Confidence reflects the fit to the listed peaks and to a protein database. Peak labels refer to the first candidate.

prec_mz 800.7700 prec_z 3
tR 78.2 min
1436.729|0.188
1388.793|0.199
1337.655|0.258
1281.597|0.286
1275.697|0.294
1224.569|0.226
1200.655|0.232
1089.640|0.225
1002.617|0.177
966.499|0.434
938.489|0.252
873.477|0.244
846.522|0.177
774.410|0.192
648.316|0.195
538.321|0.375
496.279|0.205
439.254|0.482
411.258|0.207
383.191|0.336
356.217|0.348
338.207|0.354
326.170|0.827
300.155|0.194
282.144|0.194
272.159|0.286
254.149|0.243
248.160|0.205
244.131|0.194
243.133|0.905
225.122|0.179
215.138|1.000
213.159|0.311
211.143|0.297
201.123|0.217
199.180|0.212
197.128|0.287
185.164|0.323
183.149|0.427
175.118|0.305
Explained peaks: 215.138 is a2+ | 225.122 is b2-H2O+ | 243.133 is b2+ | 248.160 is y2+ | 300.155 is internal-IAD | 338.207 is b3-H2O+ | 356.217 is b3+ | 383.191 is internal-PID[Carbamidomethyl] | 648.316 is y6+ | 966.499 is y17++ | 1224.569 is y11+ | 1337.655 is y12+ | 1436.729 is y13+
First choice: EILLPID[Carbamidomethyl]IVIADKFDAEAETK, outside chance

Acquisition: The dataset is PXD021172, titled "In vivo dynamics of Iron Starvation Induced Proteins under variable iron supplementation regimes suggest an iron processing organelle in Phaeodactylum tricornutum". The sample was prepared from Phaeodactylum tricornutum. Experimental condition: material: cells. The sample was digested using trypsin. The mass spectrometer was Q Exactive Plus.